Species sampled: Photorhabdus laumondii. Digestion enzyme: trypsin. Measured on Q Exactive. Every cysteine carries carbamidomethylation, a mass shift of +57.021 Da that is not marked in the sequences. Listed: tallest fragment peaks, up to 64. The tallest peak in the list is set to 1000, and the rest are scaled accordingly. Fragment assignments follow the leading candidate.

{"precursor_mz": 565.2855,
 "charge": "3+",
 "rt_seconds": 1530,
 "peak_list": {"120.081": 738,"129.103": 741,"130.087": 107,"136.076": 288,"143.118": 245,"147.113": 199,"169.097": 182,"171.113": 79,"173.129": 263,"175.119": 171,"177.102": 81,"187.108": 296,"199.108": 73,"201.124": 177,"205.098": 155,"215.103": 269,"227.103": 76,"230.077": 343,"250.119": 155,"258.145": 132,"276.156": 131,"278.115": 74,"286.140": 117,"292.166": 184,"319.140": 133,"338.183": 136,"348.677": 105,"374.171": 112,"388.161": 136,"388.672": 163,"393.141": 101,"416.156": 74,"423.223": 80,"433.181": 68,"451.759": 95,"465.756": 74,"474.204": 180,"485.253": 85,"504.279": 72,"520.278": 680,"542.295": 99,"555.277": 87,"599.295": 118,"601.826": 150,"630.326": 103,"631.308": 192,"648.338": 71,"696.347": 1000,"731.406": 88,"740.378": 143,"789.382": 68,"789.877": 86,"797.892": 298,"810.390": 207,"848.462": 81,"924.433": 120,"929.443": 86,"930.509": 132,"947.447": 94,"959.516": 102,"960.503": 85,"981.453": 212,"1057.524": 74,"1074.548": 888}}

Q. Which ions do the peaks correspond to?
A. 1074.548 = y9+, 129.103 = y1-H2O+, 120.081 = immonium F, 520.278 = y4+, 230.077 = internal DN, 797.892 = y13++, 187.108 = a2+, 136.076 = immonium Y, 215.103 = b2+, 173.129 = internal TV-CO, 147.113 = y1+, 631.308 = y5-NH3+, 292.166 = internal YK, 474.204 = b4-H2O+, 201.124 = internal TV, 250.119 = internal NY-CO, 601.826 = y10++, 740.378 = y12++, 258.145 = y2-H2O+, 276.156 = y2+, 374.171 = internal PFE, 130.087 = y1-NH3+, 630.326 = y5-H2O+, 393.141 = internal DNY, 947.447 = b8+, 555.277 = internal PETVQ, 929.443 = b8-H2O+, 789.877 = y13-NH3++ iso1, 423.223 = y3+, 227.103 = internal PE, 278.115 = internal NY, 1057.524 = y9-NH3+, 199.108 = internal PE-CO, 648.338 = y5+, 789.382 = y13-NH3++

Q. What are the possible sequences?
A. VDNYKPETVQPFEK [0.99]
Probably mixed in: GIDLNLDNKK, charge 2, m/z 565.32; its peaks: 171.113 = b2+, 286.140 = b3+, 504.279 = y4+, 731.406 = y6+, 959.516 = y8+